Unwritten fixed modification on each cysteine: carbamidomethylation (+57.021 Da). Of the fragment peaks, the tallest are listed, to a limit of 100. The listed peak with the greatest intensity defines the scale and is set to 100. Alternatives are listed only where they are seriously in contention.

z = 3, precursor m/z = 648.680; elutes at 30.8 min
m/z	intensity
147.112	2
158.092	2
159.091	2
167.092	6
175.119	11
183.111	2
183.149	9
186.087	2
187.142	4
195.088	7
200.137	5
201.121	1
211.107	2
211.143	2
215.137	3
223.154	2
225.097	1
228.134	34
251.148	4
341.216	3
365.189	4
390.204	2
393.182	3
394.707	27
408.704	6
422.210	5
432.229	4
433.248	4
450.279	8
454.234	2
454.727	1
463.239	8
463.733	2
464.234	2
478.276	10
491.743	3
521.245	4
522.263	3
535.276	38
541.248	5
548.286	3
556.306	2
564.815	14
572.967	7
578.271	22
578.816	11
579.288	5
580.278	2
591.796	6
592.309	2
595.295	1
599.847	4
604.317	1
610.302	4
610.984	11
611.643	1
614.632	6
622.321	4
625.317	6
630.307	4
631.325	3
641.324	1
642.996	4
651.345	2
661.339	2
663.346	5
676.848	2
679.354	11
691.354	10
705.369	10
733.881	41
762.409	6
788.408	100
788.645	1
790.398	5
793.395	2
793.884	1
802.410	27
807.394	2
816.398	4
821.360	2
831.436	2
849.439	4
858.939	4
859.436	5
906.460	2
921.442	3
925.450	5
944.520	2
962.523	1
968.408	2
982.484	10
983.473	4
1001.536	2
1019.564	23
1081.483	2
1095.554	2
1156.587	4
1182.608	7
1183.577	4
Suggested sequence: INIHGGAVSLGHPIGMSGAR [0.99]
Modifications: none; Chemical formula: C83H138N28O24S; Monoisotopic mass: 1943.0159 Da; Source protein: acetyl-CoA C-acetyltransferase (PSYICH_LOCUS9328, A0A9P0CYT3); Protein positions: 357-376; Neutral mass: 1943.018 Da
Identified fragments:
788.408: y8
733.881: y16 2+
535.276: y17 3+
228.134: b2
394.707: y8 2+
802.410: y17 2+
1019.564: b11
578.271: y6
578.816: b12 2+
610.984: y19 3+
175.119: y1
982.484: y10
478.276: b4
691.354: y7
705.369: y15 2+
183.149: int PI-CO
450.279: a4
463.239: y9 2+
195.088: int HG
1182.608: y12
572.967: y18 3+
167.092: int HG-CO
591.796: y12 2+
925.450: y9
859.436: y18 2+ isotope
200.137: a2
663.346: b7
422.210: int NIHG
251.148: int IH
642.996: parent-NH3 3+
521.245: y5
858.939: y18 2+
365.189: int NIH
491.743: y10 2+
341.216: b3
548.286: y11 2+
454.234: y9-H2O 2+
211.143: int PI
1001.536: b11-H2O
1095.554: y11
158.092: y1-NH3
183.111: int SL-H2O
592.309: b6
831.436: b9-H2O
211.107: b2-NH3
390.204: y4
944.520: b10-H2O
186.087: int GGA
793.395: y17-H2O 2+
676.848: y14 2+
223.154: int IH-CO
454.727: y9-NH3 2+
962.523: b10
793.884: y17-NH3 2+
201.121: int SL

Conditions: The sample derives from Psylliodes chrysocephalus. The sample: material: whole body, adult females (pool of 4). Proteolysis: trypsin. The peptide ions were fragmented by HCD; the mass spectrometer was Q Exactive.